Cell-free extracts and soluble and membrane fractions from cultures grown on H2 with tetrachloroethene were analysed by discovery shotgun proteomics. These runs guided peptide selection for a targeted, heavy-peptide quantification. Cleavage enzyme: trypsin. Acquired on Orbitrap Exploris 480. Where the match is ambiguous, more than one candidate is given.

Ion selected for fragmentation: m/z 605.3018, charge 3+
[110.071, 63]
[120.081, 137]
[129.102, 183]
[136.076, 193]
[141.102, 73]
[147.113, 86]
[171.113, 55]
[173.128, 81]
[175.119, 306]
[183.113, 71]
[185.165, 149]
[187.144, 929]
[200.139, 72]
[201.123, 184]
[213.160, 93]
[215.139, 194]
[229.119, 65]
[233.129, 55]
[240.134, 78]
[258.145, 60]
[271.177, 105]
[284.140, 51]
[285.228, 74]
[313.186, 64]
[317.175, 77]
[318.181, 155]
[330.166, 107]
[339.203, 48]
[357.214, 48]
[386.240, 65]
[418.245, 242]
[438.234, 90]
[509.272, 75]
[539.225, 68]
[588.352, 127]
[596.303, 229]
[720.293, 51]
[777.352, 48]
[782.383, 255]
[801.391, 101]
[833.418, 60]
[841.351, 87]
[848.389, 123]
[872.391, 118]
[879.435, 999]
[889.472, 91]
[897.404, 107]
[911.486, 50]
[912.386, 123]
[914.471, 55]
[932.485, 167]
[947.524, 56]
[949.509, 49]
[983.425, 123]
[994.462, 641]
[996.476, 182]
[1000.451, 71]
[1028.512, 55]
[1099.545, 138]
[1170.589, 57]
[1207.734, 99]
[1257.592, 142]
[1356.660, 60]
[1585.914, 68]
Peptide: EVMGNLAANLYDHPAAK
Est. probability: 90%
Not ruled out: n/a
Formula: C79H124N22O25S; Theoretical neutral mass: 1812.8829 Da; Error: +0.4 ppm; Matched intensity: 18%; Backbone bonds with an ion: 8 of 16; Stretches of unproven order: E1-V2, M3-L6, Y11-H13, P14-A16
Peak labels:
m/z 110.071: imm. H
m/z 129.102: y1-H2O
m/z 136.076: imm. Y
m/z 147.113: y1
m/z 200.139: y2-H2O
m/z 201.123: a2
m/z 229.119: b2
m/z 271.177: y3-H2O
m/z 386.240: y4
m/z 801.391: y7
m/z 914.471: y8
m/z 996.476: b10-NH3
m/z 1028.512: y9
m/z 1099.545: y10
m/z 1170.589: y11
Probably mixed in: TIDPWSAYQK, 2+, precursor 604.80. Ions: b2 215.139, b3 330.166, y3 438.234, y4 509.272, y5 596.303, y6 782.383, y7 879.435, y8 994.462